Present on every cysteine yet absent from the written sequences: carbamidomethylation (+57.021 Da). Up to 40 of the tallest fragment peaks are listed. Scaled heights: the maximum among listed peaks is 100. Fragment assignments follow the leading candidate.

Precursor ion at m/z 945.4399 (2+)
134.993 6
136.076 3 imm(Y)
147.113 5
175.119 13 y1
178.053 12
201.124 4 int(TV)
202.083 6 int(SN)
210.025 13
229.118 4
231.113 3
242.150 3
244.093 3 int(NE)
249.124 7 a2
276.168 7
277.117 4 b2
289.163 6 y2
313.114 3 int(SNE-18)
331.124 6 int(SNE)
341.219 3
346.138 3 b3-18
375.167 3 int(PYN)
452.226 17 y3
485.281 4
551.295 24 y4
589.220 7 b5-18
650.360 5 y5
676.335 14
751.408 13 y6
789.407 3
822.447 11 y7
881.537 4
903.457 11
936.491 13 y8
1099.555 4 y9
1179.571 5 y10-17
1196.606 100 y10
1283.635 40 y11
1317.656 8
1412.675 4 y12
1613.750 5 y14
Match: EFSNESPYNATVVYNR, almost certain
PTMs: none; Elemental formula: C83H120N22O29; Theoretical neutral mass: 1888.8592 Da; Intensity explained: 76%; Backbone bonds with an ion: 13 of 15; From protein: Clustered mitochondria protein 1 (CLU1, Q03690); Residues: 1072-1087; Taxon: Saccharomyces cerevisiae; Measured neutral mass: 1888.865 Da; Order taken from the database: E1-F2, S3-N4

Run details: Organisms in this study: Chlamydomonas reinhardtii and Saccharomyces cerevisiae. Conditions of this sample: material: cell lysate; medium: full medium with 2% glucose; extract: GFP-Trap co-immunoprecipitation, on-bead tryptic digest. The protein sample was treated with trypsin for digestion. Data were collected on Q Exactive HF. Where isotope peaks gave a fragment's charge, it was converted to its singly charged m/z.